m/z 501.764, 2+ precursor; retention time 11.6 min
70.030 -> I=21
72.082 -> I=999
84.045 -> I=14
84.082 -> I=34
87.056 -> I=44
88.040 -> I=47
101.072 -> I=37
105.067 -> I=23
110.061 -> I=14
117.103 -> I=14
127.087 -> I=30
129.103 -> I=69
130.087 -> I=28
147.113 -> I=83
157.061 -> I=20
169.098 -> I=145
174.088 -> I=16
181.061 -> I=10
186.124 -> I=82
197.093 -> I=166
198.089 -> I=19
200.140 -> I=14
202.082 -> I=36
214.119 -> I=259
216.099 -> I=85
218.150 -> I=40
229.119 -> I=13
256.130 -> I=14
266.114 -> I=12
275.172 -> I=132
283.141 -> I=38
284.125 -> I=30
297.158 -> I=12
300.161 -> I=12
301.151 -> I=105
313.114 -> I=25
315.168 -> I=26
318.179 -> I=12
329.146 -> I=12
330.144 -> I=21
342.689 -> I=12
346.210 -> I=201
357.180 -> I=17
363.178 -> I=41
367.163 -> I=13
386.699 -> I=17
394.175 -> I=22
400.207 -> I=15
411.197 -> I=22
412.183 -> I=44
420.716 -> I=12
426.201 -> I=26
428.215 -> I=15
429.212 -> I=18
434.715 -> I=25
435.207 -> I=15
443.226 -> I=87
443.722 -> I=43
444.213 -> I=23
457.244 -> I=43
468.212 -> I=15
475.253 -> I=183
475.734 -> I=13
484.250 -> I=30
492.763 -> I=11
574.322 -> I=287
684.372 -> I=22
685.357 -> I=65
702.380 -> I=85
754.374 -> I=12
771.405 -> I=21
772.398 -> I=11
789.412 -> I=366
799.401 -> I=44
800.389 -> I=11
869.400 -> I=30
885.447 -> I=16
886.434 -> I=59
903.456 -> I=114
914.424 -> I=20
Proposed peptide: VNSQVEAGAK [very strong, 99%]
Modifications: none; Explained intensity: 85%; Observed mass: 1001.513 Da; Residues whose order the peaks leave open: none
Fragment annotation: 147.113 y1, 218.150 y2, 275.172 y3, 346.210 y4, 475.253 y5, 574.322 y6, 702.380 y7, 789.412 y8, 903.456 y9, 214.119 b2, 301.151 b3, 429.212 b4, 129.103 y1-H2O, 130.087 y1-NH3, 200.140 y2-H2O, 457.244 y5-H2O, 684.372 y7-H2O, 685.357 y7-NH3, 342.689 y7-H2O++, 771.405 y8-H2O, 386.699 y8-NH3++, 885.447 y9-H2O, 886.434 y9-NH3, 443.226 y9-H2O++, 443.722 y9-NH3++, 197.093 b2-NH3, 283.141 b3-H2O, 284.125 b3-NH3, 411.197 b4-H2O, 412.183 b4-NH3, 186.124 a2, 492.763 parent-H2O++, 174.088 internal NS-CO, 198.089 internal SQ-H2O, 202.082 internal NS, 216.099 internal SQ, 229.119 internal VE, 297.158 internal SQV-H2O, 315.168 internal SQV, 329.146 internal EAGA, 330.144 internal NSQ, 357.180 internal QVE, 428.215 internal QVEA, 444.213 internal SQVE, 72.082 immonium V, 84.045 immonium E-H2O, 84.082 immonium K-NH3, 87.056 immonium N, 101.072 immonium Q

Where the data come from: Derived from Fusarium graminearum. Sample details: extract: stress granule-enriched fraction. The proteins underwent trypsin digestion. Recorded on Q Exactive.